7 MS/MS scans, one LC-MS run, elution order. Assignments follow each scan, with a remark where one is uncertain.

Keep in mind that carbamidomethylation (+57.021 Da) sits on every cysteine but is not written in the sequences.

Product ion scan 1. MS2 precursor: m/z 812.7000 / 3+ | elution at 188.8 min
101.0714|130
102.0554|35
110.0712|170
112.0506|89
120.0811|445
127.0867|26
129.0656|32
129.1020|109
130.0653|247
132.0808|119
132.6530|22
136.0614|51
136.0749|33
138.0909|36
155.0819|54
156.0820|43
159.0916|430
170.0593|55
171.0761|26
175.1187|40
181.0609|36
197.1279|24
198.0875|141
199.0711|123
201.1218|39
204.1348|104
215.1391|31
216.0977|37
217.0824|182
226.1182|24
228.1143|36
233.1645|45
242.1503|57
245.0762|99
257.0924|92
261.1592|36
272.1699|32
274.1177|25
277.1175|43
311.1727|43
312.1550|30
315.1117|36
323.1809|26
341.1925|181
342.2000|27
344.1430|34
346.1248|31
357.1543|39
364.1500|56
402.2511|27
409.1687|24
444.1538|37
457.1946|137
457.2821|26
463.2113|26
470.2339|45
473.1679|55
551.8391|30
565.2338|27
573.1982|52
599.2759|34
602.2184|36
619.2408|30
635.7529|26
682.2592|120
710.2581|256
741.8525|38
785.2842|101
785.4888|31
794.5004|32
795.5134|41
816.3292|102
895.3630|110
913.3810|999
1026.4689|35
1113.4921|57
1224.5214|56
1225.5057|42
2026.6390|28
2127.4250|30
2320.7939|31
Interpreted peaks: Imm-Q = 101.0714; Imm-E = 102.0554; Imm-H = 110.0712; Imm-F = 120.0811; PG-CO internal = 127.0867; y1-H2O = 129.1020; PG internal = 155.0819; Imm-W = 159.0916; QS-H2O internal = 198.0875; TD-H2O internal = 199.0711; SL internal = 201.1218; y2 = 204.1348; QS internal = 216.0977; TD internal = 217.0824; FI-CO internal = 233.1645; IQ internal = 242.1503; DE internal = 245.0762; FI internal = 261.1592; b2 = 274.1177; EF internal = 277.1175; PGC internal = 315.1117; y3-H2O = 323.1809; y3 = 341.1925; DEV internal = 344.1430; TDE internal = 346.1248; b3-H2O = 357.1543; SEF internal = 364.1500; PGCE internal = 444.1538; y8++ = 457.1946; y4 = 470.2339; PGCEE internal = 573.1982; y5 = 599.2759; b5 = 619.2408; PGCEEH internal = 710.2581; y7 = 816.3292; y8-H2O = 895.3630; y8 = 913.3810; y9 = 1026.4689; y10 = 1113.4921; y11-NH3 = 1224.5214
First choice: WSTDEVSEFIQSLPGCEEHGK as its M+1 isotope
Reliability: 90%
Formula: C105H155N27O38S
Precursor neutral mass: 2435.078 Da (M+1 peak)

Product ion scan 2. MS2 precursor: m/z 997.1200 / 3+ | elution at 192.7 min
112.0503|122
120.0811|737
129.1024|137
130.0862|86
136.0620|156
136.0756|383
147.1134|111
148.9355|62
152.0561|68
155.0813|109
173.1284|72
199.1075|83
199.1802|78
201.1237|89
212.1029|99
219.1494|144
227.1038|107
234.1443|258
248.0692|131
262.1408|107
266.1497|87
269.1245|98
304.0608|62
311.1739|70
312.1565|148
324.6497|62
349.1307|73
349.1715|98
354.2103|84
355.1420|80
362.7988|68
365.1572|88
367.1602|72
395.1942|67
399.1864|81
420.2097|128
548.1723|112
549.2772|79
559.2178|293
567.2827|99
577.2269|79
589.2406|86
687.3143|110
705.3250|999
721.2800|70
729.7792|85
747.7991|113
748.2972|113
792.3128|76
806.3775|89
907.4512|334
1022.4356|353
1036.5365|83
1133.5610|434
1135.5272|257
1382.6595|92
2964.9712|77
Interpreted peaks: Imm-F = 120.0811; y1-H2O = 129.1024; y1-NH3 = 130.0862; y1 = 147.1134; y2 = 262.1408; b3-H2O = 312.1565; b4-H2O = 399.1864; y4 = 420.2097; PGMSAD internal = 559.2178; b6 = 589.2406; y7-H2O = 687.3143; y7 = 705.3250; y8 = 806.3775; y10 = 1022.4356; y11 = 1135.5272
First choice: ESLSGDTGSLSCDNALFVIDTTPGMSADK as its M+1 isotope
Reliability: 85%
Formula: C123H198N32O50S2
Precursor neutral mass: 2988.338 Da (M+1 peak)

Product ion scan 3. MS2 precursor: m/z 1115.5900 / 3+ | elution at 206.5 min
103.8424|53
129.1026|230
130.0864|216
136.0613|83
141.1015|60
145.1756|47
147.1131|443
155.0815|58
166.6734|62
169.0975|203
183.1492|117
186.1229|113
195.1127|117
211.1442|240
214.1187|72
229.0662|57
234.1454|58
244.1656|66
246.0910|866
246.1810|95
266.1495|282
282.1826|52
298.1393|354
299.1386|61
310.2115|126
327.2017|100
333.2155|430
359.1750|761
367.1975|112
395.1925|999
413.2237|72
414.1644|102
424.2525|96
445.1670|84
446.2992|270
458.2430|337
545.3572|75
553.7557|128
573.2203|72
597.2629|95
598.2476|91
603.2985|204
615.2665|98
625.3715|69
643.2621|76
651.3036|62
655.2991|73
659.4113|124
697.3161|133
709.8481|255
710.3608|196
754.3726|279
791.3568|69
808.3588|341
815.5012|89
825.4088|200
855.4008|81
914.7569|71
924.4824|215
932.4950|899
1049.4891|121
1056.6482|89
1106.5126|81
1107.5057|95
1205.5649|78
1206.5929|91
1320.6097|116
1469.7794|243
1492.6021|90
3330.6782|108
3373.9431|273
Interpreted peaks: y1-H2O = 129.1026; y1-NH3 = 130.0864; y1 = 147.1131; b2-NH3 = 229.0662; b2 = 246.0910; y2 = 246.1810; PPA internal = 266.1495; PAE internal = 298.1393; IVP internal = 310.2115; NIV internal = 327.2017; y3 = 333.2155; b3 = 359.1750; PPAE internal = 395.1925; PNSD internal = 414.1644; NIVP internal = 424.2525; NTND internal = 445.1670; y4 = 446.2992; b4 = 458.2430; y6 = 659.4113; y8 = 815.5012; y18++ = 932.4950; y10 = 1056.6482; y14 = 1469.7794
First choice: MNIVPIVNTNDAVVPPAEPNSDLQGVNVISVK as its M+1 isotope
Reliability: 75%
Not ruled out: MNIVPIVN(deam)TNDAVVPPAEPNSDLQGVNVISVK, probability 5%; MNIVPIVNTN(deam)DAVVPPAEPNSDLQGVNVISVK, probability 5%
Precursor neutral mass: 3343.748 Da (M+1 peak)

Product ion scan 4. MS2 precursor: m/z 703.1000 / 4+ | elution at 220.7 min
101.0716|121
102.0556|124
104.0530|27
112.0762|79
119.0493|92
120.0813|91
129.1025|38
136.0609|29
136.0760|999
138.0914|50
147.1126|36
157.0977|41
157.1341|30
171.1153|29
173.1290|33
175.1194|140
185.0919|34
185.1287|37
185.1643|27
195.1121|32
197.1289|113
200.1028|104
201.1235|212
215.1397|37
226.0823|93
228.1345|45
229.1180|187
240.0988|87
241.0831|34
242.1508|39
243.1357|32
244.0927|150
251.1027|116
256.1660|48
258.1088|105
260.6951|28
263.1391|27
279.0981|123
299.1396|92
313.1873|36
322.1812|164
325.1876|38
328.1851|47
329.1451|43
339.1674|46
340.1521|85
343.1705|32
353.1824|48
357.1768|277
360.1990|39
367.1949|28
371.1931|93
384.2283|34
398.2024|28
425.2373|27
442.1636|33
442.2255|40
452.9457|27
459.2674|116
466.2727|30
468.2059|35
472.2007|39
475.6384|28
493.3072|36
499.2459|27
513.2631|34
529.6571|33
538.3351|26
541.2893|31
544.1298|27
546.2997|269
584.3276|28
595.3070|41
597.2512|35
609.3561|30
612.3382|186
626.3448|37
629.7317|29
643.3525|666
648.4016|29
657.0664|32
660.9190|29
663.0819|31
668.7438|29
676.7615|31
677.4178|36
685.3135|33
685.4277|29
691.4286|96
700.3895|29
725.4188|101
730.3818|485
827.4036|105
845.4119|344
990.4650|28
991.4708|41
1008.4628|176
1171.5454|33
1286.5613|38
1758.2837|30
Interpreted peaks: Imm-Q = 101.0716; Imm-E = 102.0556; Imm-Y = 136.0760; SP-CO internal = 157.0977; IA-CO internal = 157.1341; y1 = 175.1194; SP internal = 185.0919; IA internal = 185.1287; AQ internal = 200.1028; a2 = 201.1235; EL-CO internal = 215.1397; NE-H2O internal = 226.0823; LN internal = 228.1345; b2 = 229.1180; EQ-H2O internal = 240.0988; QI internal = 242.1508; EL internal = 243.1357; NE internal = 244.0927; DY-CO internal = 251.1027; IAA internal = 256.1660; EQ internal = 258.1088; DY internal = 279.0981; QIA internal = 313.1873; y6++ = 322.1812; AQE internal = 329.1451; b3-H2O = 339.1674; b3-NH3 = 340.1521; y3-NH3 = 343.1705; EQI-H2O internal = 353.1824; b3 = 357.1768; y3 = 360.1990; EQI internal = 371.1931; PSVN internal = 398.2024; DYY internal = 442.1636; y4 = 459.2674; NELD internal = 472.2007; y5 = 546.2997; b6-NH3 = 595.3070; b6 = 612.3382; y6 = 643.3525; b7 = 725.4188; y7 = 730.3818; y8-H2O = 827.4036; y8 = 845.4119; y9-H2O = 990.4650; y9-H2O isotope = 991.4708; y9 = 1008.4628; y10 = 1171.5454; y11 = 1286.5613
First choice: VEQIAAIAQELNELDYYDSPSVNAR as its M+1 isotope
Reliability: 90%
Formula: C122H190N32O44
Precursor neutral mass: 2808.371 Da (M+1 peak)

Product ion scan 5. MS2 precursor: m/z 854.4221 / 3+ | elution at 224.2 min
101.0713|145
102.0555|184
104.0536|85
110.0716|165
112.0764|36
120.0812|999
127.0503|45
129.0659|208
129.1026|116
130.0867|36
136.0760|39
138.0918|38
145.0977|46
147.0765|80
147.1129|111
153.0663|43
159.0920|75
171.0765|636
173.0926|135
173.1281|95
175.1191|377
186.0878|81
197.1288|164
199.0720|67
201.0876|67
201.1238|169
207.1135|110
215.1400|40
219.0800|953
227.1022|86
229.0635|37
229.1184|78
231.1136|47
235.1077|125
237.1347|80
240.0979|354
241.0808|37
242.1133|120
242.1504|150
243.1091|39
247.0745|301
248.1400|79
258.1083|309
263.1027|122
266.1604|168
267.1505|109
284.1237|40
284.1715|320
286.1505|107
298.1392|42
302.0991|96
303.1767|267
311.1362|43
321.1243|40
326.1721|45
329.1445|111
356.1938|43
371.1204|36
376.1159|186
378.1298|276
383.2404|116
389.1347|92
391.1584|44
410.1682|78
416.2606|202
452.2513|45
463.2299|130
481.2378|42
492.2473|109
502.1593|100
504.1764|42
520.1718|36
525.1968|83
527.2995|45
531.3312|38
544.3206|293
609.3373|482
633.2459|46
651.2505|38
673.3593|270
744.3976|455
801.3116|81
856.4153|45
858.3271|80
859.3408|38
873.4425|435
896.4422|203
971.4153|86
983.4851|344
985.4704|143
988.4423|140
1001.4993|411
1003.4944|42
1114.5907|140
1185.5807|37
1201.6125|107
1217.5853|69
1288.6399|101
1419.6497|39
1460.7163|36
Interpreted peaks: Imm-Q = 101.0713; Imm-E = 102.0555; Imm-M = 104.0536; y1 = 175.1191; AGL internal = 242.1504; NAG internal = 243.1091; y2-NH3 = 286.1505; b3 = 302.0991; y2 = 303.1767; QEA-H2O internal = 311.1362; QEA internal = 329.1445; LNAG internal = 356.1938; b4-H2O = 371.1204; b4 = 389.1347; y3 = 416.2606; y8-H2O++ = 492.2473; b5-H2O = 502.1593; b5 = 520.1718; y4-NH3 = 527.2995; y4 = 544.3206; b6 = 633.2459; y5 = 673.3593; y6 = 744.3976; b8-NH3 = 801.3116; y7-NH3 = 856.4153; b9-NH3 = 858.3271; y7 = 873.4425; b10-NH3 = 971.4153; y8-H2O = 983.4851; b10 = 988.4423; y8 = 1001.4993; y9 = 1114.5907; y10 = 1201.6125; y11 = 1288.6399; y13 = 1460.7163
First choice: N(deam)GESMLNAGLITASSLQEAEQLQR
Reliability: 99%
Formula: C105H177N31O41S
Precursor neutral mass: 2560.244 Da

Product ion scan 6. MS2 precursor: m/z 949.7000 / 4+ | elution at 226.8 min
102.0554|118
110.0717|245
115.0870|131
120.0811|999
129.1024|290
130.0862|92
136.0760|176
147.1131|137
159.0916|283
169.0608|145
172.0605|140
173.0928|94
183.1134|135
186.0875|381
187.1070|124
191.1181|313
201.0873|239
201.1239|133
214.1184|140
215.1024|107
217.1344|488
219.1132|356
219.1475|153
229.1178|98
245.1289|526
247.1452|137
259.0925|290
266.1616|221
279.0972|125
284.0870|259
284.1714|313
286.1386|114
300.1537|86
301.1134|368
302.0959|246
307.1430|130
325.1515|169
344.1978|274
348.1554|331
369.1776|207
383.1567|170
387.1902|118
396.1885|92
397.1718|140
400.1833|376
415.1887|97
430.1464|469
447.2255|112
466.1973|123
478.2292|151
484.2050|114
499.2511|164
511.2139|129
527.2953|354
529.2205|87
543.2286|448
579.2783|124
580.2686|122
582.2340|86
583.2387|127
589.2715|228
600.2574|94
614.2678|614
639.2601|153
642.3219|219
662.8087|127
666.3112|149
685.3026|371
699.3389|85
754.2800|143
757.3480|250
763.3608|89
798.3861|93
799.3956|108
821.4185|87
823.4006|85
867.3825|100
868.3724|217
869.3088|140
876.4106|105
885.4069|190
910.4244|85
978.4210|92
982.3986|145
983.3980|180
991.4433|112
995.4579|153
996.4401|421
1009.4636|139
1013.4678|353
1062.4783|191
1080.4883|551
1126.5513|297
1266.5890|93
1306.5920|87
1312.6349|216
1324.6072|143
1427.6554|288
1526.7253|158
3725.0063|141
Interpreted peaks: a1 = 102.0554; Imm-H = 110.0717; Imm-F = 120.0811; y1-H2O = 129.1024; y1-NH3 = 130.0862; Imm-Y = 136.0760; y1 = 147.1131; Imm-W = 159.0916; b2-H2O = 169.0608; AE-CO internal = 173.0928; LS-H2O internal = 183.1134; NA internal = 186.0875; SV internal = 187.1070; FA-CO internal = 191.1181; AE internal = 201.0873; LS internal = 201.1239; VN internal = 214.1184; DV internal = 215.1024; PF-CO internal = 217.1344; FA internal = 219.1132; FV-CO internal = 219.1475; DL internal = 229.1178; PF internal = 245.1289; FV internal = 247.1452; y2-H2O = 266.1616; YD internal = 279.0972; b3-H2O = 284.0870; y2 = 284.1714; GDL internal = 286.1386; AEV internal = 300.1537; NAD internal = 301.1134; b3 = 302.0959; PFV internal = 344.1978; FAE internal = 348.1554; b4-H2O = 397.1718; VNAD internal = 400.1833; VFAE internal = 447.2255; KYDA internal = 478.2292; b5-H2O = 484.2050; y5 = 527.2953; b11-H2O++ = 580.2686; b11++ = 589.2715; y6 = 642.3219; b12++ = 662.8087; y7 = 757.3480; b8-H2O = 876.4106; y8 = 885.4069; b9-H2O = 991.4433; y9-H2O = 995.4579; y9-NH3 = 996.4401; y9 = 1013.4678; b10-H2O = 1062.4783; b10 = 1080.4883; y10 = 1126.5513; b12-H2O = 1306.5920; y11 = 1312.6349; b12 = 1324.6072; y12 = 1427.6554; y13 = 1526.7253
First choice: EGDLSTKYDAPFVFAEVNADVVDWIQQDDGSVHK as its M+1 isotope
Reliability: 70%
Not ruled out: EGDLSTKYDAPFVFAEVN(deam)ADVVDWIQQDDGSVHK, probability 15%
Precursor neutral mass: 3794.771 Da (M+1 peak)

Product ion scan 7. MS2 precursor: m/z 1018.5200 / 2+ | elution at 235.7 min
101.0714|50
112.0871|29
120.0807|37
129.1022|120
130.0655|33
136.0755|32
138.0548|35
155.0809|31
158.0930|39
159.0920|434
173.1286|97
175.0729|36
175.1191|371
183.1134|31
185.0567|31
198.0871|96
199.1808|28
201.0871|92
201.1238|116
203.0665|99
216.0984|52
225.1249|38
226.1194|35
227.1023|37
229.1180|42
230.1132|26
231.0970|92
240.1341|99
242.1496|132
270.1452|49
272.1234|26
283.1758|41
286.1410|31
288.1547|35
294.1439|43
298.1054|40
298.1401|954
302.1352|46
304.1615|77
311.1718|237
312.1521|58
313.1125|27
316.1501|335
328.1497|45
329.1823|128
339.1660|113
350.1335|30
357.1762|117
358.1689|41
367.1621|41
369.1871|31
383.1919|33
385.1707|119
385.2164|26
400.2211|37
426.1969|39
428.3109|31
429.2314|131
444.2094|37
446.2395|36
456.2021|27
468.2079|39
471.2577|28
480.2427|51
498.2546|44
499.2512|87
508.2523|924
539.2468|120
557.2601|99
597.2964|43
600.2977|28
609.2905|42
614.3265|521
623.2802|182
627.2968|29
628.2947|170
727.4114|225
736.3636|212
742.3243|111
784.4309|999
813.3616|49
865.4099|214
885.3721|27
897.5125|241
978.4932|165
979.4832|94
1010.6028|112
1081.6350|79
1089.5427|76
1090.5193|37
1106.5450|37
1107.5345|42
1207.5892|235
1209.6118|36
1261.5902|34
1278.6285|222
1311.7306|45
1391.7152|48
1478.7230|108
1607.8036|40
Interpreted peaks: Imm-Q = 101.0714; Imm-R-NH3 = 112.0871; Imm-F = 120.0807; y1-NH3 = 158.0930; SL-CO internal = 173.1286; a2 = 175.0729; y1 = 175.1191; SL-H2O internal = 183.1134; b2-H2O = 185.0567; QS-H2O internal = 198.0871; SL internal = 201.1238; b2 = 203.0665; QS internal = 216.0984; LD internal = 229.1180; TQ internal = 230.1132; IQ internal = 242.1496; LDG internal = 286.1410; a3 = 288.1547; b3-H2O = 298.1401; y2 = 304.1615; IQS-H2O internal = 311.1718; b3 = 316.1501; IQS internal = 329.1823; QSLA internal = 400.2211; b4 = 429.2314; y4 = 508.2523; y5 = 623.2802; b6-NH3 = 627.2968; b6-NH3 isotope = 628.2947; y6 = 736.3636; y7 = 865.4099; y8 = 978.4932; y9 = 1106.5450; y10 = 1207.5892; y11-NH3 = 1261.5902; y11 = 1278.6285; y12 = 1391.7152
First choice: DSLIQSLATQLELDGFER as its M+1 isotope
Reliability: 75%
Not ruled out: DSLIQ(deam)SLATQLELDGFER, probability 10%
Precursor neutral mass: 2035.025 Da (M+1 peak)

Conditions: Taxon: Homo sapiens. The sample was digested using trypsin. Acquired with HCD fragmentation.